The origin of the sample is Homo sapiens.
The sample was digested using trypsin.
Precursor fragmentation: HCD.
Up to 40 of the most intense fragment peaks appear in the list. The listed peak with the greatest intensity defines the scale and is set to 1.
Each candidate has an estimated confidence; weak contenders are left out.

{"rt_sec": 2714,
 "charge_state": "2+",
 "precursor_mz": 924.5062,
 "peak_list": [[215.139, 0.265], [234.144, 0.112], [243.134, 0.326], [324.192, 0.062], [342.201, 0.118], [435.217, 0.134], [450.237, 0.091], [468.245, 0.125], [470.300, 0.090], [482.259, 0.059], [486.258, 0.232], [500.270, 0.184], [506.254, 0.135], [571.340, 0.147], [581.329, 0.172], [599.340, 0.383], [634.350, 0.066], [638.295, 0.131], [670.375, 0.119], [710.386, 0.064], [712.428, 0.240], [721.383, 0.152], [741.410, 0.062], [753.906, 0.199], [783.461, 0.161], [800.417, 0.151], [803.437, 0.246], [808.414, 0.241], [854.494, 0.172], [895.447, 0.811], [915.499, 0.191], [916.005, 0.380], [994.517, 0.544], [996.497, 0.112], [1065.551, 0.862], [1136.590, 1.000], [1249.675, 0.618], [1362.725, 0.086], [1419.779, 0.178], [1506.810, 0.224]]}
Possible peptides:
1. EIVSGLLAAVSSSKASNSK, probability 99%
Elemental formula: C78H138N22O29 | Error: -1.2 ppm | Share of listed intensity explained: 89% | Bonds covered: 15 of 18 | Source protein: Protein ITPRID2 (ITPRID2, P28290) | Position in protein: 1237-1255 | Protein's organism: Homo sapiens | Precursor neutral mass: 1846.998 Da | Order not fixed by the main ion series: E1-I2, S16-N17, S18-K19
Peaks accounted for:
215.139 a2
234.144 y2
243.134 b2
324.192 b3-H2O
342.201 b3
435.217 y4
468.245 b5-H2O
486.258 b5
506.254 y5
571.340 a6
581.329 b6-H2O
599.340 b6
634.350 y6
710.386 y15++
712.428 b7
721.383 y7
753.906 y16++
783.461 b8
803.437 y17++
808.414 y8
854.494 b9
895.447 y9
915.499 parent-H2O++
916.005 parent-NH3++
994.517 y10
1065.551 y11
1136.590 y12
1249.675 y13
1419.779 y15
1506.810 y16